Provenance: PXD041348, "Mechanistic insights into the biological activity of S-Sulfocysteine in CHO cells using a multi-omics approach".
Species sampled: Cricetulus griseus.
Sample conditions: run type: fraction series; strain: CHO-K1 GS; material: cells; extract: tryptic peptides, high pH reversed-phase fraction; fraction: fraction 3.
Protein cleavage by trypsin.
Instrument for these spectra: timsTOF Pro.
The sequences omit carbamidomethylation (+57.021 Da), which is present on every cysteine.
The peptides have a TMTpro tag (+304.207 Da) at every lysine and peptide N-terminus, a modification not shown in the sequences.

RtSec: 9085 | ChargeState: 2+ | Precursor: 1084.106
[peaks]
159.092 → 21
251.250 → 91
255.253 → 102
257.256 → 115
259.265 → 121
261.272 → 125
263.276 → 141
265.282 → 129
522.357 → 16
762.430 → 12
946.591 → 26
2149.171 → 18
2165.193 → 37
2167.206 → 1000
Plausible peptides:
1) NTLEWCLPVIDAK	90%
Modified residues: only the fixed ones
Formula: C86[13C]14H161N19[15N]4O27S
Monoisotopic mass: 2166.2004 Da
Bond coverage: 3 of 12
Residues whose order the peaks leave open: N1-E4, W5-L7, P8-D11, A12-K13
Peak annotations:
522.36	y2+
946.59	y6+
762.43	b4+
2167.21	parent+
159.09	immonium W